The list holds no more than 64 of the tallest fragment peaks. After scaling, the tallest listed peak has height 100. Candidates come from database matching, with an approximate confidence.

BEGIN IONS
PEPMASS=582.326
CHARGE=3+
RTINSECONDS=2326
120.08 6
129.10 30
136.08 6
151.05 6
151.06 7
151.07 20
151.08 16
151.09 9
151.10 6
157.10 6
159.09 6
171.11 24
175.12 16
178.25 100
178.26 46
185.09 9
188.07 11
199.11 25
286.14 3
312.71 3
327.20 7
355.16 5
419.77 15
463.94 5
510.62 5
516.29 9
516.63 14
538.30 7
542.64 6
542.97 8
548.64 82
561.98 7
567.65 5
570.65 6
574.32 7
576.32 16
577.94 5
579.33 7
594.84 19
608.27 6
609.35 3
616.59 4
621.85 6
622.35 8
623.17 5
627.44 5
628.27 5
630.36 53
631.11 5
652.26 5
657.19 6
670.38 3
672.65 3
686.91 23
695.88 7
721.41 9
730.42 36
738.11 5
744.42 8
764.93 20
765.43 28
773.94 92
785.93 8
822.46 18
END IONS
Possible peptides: {"TPSSLALTSASRIRER": "secure, 99%"}
PTMs: none | Molecular formula: C72H129N25O25 | Bond coverage: 9 of 15 | Protein: Centrosomal protein of 170 kDa (CEP170, Q5SW79) | Protein positions: 863-878
Interpreted peaks: int(PS-CO) 157.10, a2+ 171.11, y1+ 175.12, int(PS) 185.09, b2+ 199.11, b3+ 286.14, b4-H2O+ 355.16, y14+++ 516.29, y14+++ iso1 516.63, y9++ 538.30, y15+++ 548.64, prec-H2O+++ 576.32, y10++ 594.84, y11-NH3++ 621.85, y11-NH3++ iso1 622.35, y11++ 630.36, b7+ 670.38, y12++ 686.91, b14++ 721.41, y13++ 730.42, y14-H2O++ 764.93, y14-NH3++ 765.43, y14++ 773.94, b15++ 785.93, y15++ 822.46

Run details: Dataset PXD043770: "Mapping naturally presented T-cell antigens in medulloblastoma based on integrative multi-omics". Species of origin: Homo sapiens. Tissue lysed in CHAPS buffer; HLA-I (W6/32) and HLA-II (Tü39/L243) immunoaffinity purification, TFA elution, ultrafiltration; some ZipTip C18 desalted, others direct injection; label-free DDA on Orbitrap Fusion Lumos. Recorded for this sample: material: brain tumor tissue; clinical group: medulloblastoma; extract: HLA class II immunoprecipitation (Tü39 and L243). These peptides were analyzed without prior protease digestion. Which instrument and fragmentation? Orbitrap Fusion Lumos and HCD.